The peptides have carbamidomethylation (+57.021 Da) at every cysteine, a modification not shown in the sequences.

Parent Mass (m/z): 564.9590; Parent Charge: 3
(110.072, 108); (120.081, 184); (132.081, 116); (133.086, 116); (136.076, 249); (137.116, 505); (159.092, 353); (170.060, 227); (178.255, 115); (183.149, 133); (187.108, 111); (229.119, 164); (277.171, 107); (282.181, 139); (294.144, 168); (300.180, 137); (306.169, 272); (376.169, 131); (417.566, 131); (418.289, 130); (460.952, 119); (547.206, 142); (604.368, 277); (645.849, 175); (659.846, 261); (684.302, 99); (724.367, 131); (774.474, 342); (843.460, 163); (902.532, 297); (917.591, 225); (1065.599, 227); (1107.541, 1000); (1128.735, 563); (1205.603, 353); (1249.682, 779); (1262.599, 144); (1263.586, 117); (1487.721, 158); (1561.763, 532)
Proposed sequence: K(+8.01)YPYWPHQPIENL [70%]; alternatively anything else [30%]
Precursor neutral mass: 1691.855 Da
Marked peaks: {"1561.76": "b12", "1205.60": "b9", "159.09": "W immonium", "659.85": "b10^2", "136.08": "Y immonium", "229.12": "y2-17", "300.18": "b2", "724.37": "b11^2", "110.07": "H immonium"}

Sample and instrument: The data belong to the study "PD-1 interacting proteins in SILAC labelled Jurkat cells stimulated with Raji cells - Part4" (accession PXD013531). This one is from Homo sapiens. Sample details: strain: Jurkat T cells with heavy-labelled Raji B cells; material: PD-1-OST affinity-purified complexes from cell lysate; extract: Strep-Tactin affinity purification. Digestion was done with trypsin. The instrument used was Orbitrap Fusion Lumos. Multiply charged fragments may be listed at their singly charged m/z, since the data were charge-deconvoluted.